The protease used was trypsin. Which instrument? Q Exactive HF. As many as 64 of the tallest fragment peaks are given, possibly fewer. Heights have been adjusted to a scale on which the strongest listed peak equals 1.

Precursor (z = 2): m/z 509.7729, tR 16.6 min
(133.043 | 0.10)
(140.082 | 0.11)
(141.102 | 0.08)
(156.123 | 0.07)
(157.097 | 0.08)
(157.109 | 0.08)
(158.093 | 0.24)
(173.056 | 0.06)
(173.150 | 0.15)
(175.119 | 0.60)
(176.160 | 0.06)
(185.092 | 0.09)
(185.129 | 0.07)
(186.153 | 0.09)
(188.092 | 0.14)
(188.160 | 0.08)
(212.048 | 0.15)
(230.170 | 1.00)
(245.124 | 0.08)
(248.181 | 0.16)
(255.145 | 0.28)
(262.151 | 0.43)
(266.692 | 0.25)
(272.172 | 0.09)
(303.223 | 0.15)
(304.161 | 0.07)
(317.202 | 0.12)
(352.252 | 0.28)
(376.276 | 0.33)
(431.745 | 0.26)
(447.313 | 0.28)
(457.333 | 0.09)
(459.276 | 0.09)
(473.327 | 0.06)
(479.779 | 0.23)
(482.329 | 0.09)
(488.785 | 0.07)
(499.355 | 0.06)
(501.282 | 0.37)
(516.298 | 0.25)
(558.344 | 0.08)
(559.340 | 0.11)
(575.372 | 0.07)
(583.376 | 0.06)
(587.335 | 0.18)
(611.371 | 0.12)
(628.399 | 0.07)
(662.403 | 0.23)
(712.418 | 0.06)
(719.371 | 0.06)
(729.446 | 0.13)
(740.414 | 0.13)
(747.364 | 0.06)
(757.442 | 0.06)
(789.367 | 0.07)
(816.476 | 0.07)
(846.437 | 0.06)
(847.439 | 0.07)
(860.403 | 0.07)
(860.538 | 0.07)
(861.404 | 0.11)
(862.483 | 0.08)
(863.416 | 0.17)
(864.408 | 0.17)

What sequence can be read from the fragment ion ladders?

With m/z 509.7729 and charge 2+, the precursor has a neutral mass of 1017.531 Da.

b-ion series, N-terminus onward, starting at 1.007 (a proton):
b1 317.202: +316.195 = S with the terminal +229.16
b3 459.276: +142.074 = tentatively A + A
b4 516.298: +57.022 = G
b5 587.335: +71.037 = A
b6 747.364: +160.029 = C(+57.02)
How far from the last b ion to MH+ minus water? 253.16 = perhaps P + R (order unknown)

The steps fix [TMT6plex]-S<142.074>GAC[Carbamidomethyl]<253.16>, where a mass stands for residues that they leave open.

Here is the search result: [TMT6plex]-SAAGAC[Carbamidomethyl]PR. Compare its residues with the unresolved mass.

AA accounts for the 142.074 gap (calc. 142.074).
PR accounts for the 253.16 gap (calc. 253.154).
Calculated mass 1017.523 Da; observed 1017.531 Da.

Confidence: probable, 90%
Annotated peaks: 133.04 = imm(C(cam)) | 157.11 = y1-H2O | 158.09 = y1-NH3 | 175.12 = y1 | 230.17 = whole tag | 255.15 = y2-NH3 | 272.17 = y2 | 317.20 = b1 | 459.28 = b3 | 516.30 = b4 | 559.34 = a5 | 587.34 = b5 | 719.37 = a6 | 747.36 = b6